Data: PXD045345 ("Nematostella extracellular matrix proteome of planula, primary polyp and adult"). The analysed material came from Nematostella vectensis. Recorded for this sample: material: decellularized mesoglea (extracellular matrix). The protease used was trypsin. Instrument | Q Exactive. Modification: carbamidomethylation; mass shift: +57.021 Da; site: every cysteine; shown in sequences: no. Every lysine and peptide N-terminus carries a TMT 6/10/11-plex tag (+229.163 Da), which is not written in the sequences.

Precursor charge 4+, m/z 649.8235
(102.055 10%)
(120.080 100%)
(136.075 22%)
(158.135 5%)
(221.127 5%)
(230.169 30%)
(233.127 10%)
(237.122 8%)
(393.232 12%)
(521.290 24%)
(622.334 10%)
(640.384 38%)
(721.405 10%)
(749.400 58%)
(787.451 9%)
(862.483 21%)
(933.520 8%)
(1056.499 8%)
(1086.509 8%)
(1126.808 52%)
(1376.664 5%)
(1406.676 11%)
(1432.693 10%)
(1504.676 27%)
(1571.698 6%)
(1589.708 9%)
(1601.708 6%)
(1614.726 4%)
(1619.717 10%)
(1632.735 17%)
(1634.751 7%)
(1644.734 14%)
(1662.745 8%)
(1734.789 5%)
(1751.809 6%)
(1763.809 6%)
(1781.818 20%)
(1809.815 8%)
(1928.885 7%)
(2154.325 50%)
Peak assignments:
640.384: y3
787.451: y4
1734.789: y13
393.232: b1
521.290: b2
749.400: b4
862.483: b5
933.520: b6
1504.676: b11
1662.745: b13
1809.815: b14
1644.734: b13-18
622.334: a3
721.405: a4
1634.751: a13
1781.818: a14
102.055: E immonium
120.080: F immonium
136.075: Y immonium
230.169: cleaved tag
Likeliest peptide: YQEVLAPYSADASFFTYK plus a calcium ion in place of two protons (+37.947 Da), site not determined
Estimated probability: 0.90